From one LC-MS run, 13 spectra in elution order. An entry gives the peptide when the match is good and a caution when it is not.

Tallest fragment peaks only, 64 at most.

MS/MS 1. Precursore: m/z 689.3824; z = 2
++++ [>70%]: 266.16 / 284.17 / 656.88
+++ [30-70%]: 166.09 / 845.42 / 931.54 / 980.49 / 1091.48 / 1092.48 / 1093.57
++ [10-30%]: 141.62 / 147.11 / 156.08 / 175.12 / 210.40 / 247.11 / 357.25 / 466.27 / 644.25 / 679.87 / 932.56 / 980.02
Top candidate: VM[+15.9949]AQHGGLGIIHK picked at isotope +1
Assignment confidence: 0.70
Labelled peaks: 147.11 y1, 247.11 b2, 266.16 y2-H2O, 284.17 y2, 466.27 y9++, 656.88 parent-CH4SO++, 679.87 parent-H2O++, 931.54 y9, 980.49 b10, 1093.57 b11

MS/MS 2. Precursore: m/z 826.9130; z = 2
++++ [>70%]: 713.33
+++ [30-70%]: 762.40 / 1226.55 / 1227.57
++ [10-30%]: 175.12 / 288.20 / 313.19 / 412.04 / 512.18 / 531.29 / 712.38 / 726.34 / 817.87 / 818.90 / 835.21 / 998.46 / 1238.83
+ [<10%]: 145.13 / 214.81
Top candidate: IAQLNNSHQDQLDR picked at isotope +1
Assignment confidence: 0.90
Modifications: none; Monoisotopic mass: 1650.8074 Da; Backbone bonds with an ion: 5 of 13; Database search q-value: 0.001; Order not fixed by the main ion series: I1-Q3, S7-D10, Q11-D13
Labelled peaks: 175.12 y1, 313.19 b3, 531.29 y4, 998.46 y8, 1226.55 y10

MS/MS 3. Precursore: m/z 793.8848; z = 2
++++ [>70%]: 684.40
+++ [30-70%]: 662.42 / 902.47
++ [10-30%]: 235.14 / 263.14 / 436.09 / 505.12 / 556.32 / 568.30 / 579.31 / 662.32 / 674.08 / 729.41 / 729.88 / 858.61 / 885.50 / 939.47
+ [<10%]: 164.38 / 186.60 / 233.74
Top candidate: VYTGPEELEHQQR picked at isotope +1
Assignment confidence: 0.80
Labelled peaks: 235.14 a2, 263.14 b2, 568.30 y4, 662.32 y11++, 939.47 y7

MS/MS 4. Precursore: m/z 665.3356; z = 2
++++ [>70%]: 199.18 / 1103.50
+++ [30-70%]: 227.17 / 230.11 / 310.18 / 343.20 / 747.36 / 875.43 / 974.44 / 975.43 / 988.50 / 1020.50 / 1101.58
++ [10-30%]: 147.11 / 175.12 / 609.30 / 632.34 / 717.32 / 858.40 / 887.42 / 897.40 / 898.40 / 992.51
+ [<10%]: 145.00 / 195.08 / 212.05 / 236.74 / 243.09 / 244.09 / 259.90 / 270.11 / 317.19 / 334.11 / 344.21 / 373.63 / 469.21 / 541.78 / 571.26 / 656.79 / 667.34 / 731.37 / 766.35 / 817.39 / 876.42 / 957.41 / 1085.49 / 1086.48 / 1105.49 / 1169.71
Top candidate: LIESAVANAEYK plus a sodium ion in place of a proton (+21.982 Da), site not determined
Assignment confidence: 0.90
Labelled peaks: 147.11 y1, 199.18 a2, 227.17 b2, 310.18 y2, 887.42 y8, 974.44 y9, 1020.50 b10, 1085.49 y10-H2O, 1103.50 y10

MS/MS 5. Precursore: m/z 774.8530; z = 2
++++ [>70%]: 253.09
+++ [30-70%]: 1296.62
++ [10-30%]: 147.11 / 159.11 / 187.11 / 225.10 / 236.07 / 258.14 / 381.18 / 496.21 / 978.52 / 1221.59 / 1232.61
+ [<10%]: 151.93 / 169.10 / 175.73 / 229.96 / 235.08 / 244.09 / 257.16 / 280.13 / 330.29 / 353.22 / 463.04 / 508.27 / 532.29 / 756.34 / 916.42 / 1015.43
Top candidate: DHPAIETAFAN[+0.9840]SM[+15.9949]K
Assignment confidence: 0.80
Labelled peaks: 147.11 y1, 169.10 int. PA, 225.10 a2, 235.08 b2-H2O, 253.09 b2, 381.18 y3, 496.21 y4, 1015.43 y9, 1232.61 y12-CH4SO, 1296.62 y12

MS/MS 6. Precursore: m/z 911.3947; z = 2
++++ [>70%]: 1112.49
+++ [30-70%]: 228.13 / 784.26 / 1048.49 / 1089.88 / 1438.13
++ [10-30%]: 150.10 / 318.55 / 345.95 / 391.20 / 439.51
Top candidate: LNYC[+57.0215]SAPM[+15.9949]NNIGYC[+57.0215]K picked at isotope +1
Assignment confidence: 0.60
Labelled peaks: 228.13 b2, 391.20 b3, 1048.49 y9-CH4SO, 1112.49 y9

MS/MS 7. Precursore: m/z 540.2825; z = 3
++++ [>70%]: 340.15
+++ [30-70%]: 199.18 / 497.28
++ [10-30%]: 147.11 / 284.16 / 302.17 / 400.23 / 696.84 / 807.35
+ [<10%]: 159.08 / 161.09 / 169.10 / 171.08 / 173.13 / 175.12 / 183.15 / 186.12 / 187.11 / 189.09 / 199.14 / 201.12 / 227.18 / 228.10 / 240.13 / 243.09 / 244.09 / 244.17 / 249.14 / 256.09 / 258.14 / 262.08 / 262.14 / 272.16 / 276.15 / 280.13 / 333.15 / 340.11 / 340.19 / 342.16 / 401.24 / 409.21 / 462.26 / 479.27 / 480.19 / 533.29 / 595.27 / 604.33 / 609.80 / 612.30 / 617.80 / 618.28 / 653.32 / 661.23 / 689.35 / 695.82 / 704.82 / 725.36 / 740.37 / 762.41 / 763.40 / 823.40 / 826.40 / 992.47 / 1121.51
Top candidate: LISALEK[+57.0215]PDADFDK
Assignment confidence: 0.75
Labelled peaks: 147.11 y1, 199.18 a2, 227.18 b2, 262.14 y2, 409.21 y3, 595.27 y5, 617.80 y10++, 653.32 y11++, 696.84 y12++, 807.35 y7, 992.47 y8, 1121.51 y9

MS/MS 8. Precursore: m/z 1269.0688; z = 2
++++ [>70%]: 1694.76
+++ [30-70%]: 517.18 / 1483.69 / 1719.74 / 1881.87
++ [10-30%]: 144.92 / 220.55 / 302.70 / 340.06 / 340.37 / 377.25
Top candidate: GADSGEPEVPNPGNC[+57.0215]VSGGTTGYSVK picked at isotope +1
Assignment confidence: 0.60
Labelled peaks: 517.18 b6, 1483.69 y15, 1694.76 y17

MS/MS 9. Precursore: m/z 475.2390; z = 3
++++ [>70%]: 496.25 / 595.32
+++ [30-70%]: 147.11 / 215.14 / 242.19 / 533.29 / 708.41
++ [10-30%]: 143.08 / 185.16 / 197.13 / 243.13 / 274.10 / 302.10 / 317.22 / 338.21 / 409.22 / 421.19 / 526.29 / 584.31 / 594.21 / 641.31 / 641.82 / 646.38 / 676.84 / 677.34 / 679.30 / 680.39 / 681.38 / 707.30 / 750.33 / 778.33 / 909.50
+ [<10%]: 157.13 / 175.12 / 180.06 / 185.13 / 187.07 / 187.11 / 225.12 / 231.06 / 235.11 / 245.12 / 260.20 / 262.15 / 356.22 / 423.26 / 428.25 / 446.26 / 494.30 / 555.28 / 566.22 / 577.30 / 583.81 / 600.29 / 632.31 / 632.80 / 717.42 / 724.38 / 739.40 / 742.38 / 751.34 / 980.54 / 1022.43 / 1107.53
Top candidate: unassigned

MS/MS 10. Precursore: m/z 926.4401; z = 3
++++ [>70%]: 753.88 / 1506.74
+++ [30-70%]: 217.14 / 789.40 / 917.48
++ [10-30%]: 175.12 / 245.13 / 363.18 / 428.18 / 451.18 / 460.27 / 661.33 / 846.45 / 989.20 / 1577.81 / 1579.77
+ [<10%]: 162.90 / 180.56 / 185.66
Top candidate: MITYYEDNGIAPETYVAK[+57.0215]SGDNIR
Assignment confidence: 0.40
Labelled peaks: 175.12 y1, 217.14 a2, 245.13 b2, 428.18 int. TYY, 661.33 y6, 753.88 y13++, 789.40 y14++, 846.45 y7, 917.48 y8, 1506.74 y13, 1577.81 y14

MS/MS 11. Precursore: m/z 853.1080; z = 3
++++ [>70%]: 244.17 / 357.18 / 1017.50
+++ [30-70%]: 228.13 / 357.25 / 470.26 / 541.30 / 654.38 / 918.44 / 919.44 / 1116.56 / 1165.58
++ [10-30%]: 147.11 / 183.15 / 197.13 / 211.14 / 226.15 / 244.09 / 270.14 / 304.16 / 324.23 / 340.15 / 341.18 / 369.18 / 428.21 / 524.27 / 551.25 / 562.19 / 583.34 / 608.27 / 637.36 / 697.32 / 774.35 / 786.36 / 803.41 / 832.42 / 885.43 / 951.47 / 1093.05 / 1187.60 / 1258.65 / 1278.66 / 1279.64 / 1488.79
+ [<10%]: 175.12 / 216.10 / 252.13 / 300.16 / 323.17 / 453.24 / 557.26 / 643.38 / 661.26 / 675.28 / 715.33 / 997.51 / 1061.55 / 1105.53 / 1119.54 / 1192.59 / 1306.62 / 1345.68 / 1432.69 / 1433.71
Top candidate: INEILAPATAESSAAVVDC[+57.0215]SAQLPK picked at isotope +2
Assignment confidence: 0.99
Modifications: carbamidomethylation on C19; Monoisotopic mass: 2554.2949 Da; Backbone bonds with an ion: 17 of 24; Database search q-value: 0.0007; Order not fixed by the main ion series: I1-N2, P7-E11, S20-Q22
Labelled peaks: 147.11 y1, 183.15 int. LP-CO, 211.14 int. LP, 216.10 int. NE-CO, 226.15 y2-H2O, 228.13 b2, 244.09 int. NE, 244.17 y2, 252.13 int. PAT-H2O, 270.14 int. PAT, 340.15 b3-NH3, 341.18 int. APAT, 357.18 b3, 357.25 y3, 453.24 b4-NH3, 470.26 b4, 557.26 int. PATAES, 583.34 b5, 637.36 b6-NH3, 643.38 y6, 654.38 b6, 803.41 y7, 918.44 y8, 919.44 y8 13C, 951.47 y19++, 1017.50 y9, 1116.56 y10, 1187.60 y11, 1258.65 y12, 1279.64 b13-H2O, 1345.68 y13, 1432.69 y14, 1433.71 y14 13C

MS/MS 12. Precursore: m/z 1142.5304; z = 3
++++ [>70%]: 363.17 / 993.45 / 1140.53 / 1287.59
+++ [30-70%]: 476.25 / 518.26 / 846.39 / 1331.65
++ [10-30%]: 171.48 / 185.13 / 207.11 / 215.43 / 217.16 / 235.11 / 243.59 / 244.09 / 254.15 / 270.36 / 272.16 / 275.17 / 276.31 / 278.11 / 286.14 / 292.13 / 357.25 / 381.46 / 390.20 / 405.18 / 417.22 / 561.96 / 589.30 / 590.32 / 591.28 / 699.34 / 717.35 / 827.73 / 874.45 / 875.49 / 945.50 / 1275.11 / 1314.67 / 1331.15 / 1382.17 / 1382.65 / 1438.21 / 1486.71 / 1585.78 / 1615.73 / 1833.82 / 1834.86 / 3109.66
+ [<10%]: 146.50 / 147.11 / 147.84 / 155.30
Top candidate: AYQLLGDLAMLDNNYNEAQFFFEQAQDQK picked at isotope +1
Assignment confidence: 0.75
Runners-up: AYQLLGDLAMLDNN[+0.9840]YNEAQFFFEQAQDQK [0.10]; AYQLLGDLAMLDN[+0.9840]NYNEAQFFFEQAQDQK [0.10]
A deamidated peptide is hard to tell from a heavier isotope of the unmodified one.
Labelled peaks for the first candidate: 147.11 y1, 185.13 int. LA, 207.11 a2, 235.11 b2, 244.09 int. NE, 275.17 y2, 278.11 int. NY, 286.14 int. LGD, 292.13 int. YQ, 363.17 b3, 390.20 y3, 405.18 int. FEQ, 476.25 b4, 518.26 y4, 589.30 y5, 699.34 y6-H2O, 717.35 y6, 846.39 y7, 874.45 b8, 945.50 b9, 993.45 y8, 1140.53 y9, 1287.59 y10, 1486.71 y12, 1615.73 y13

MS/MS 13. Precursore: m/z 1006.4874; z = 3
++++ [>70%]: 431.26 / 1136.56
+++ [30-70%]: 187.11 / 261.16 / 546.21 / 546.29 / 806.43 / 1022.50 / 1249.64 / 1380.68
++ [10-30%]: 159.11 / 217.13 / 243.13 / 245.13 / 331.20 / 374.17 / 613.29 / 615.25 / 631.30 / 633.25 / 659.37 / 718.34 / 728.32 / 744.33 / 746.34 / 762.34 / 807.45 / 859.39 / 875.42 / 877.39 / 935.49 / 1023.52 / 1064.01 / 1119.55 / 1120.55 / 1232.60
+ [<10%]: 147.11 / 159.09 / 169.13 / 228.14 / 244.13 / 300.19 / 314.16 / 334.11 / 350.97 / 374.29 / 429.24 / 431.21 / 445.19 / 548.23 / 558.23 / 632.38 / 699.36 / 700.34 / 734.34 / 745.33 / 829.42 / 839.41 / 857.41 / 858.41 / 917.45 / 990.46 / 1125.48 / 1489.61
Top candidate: SVLESDMLPFEGDSIM[+15.9949]INSEFLDGLNK picked at isotope +1
Assignment confidence: 0.80
Runners-up: SVLESDMLP[+15.9949]FEGDSIMINSEFLDGLNK picked at isotope +1 [0.05]
The site of the modification is ambiguous.
Labelled peaks for the first candidate: 147.11 y1, 159.11 a2, 187.11 b2, 228.14 int. IN, 243.13 int. LE, 244.13 y2-NH3, 245.13 int. ML, 261.16 y2, 300.19 b3, 334.11 int. SDM, 374.17 int. PFE, 429.24 b4, 431.26 y4, 445.19 int. LESD, 546.29 y5, 613.29 b6-H2O, 631.30 b6, 633.25 int. PFEGDS, 659.37 y6, 734.34 a7, 744.33 b7-H2O, 762.34 b7, 806.43 y7, 857.41 b8-H2O, 858.41 b8-H2O 13C, 875.42 b8, 935.49 y8, 1119.55 b10, 1120.55 b10 13C, 1136.56 y10, 1232.60 y11-NH3, 1249.64 y11

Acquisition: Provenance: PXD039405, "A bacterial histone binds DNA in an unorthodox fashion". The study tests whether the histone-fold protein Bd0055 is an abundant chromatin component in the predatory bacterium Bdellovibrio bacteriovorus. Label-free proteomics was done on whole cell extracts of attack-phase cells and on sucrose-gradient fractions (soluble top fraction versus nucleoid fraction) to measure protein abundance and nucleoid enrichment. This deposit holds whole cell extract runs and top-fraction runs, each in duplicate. Sample conditions: organism: Bdellovibrio bacteriovorus; material: cells; extract: whole cell extract; method: Q Exactive, HCD, 120 min gradient. Protein digestion was performed with trypsin. Fragment ions were generated by HCD.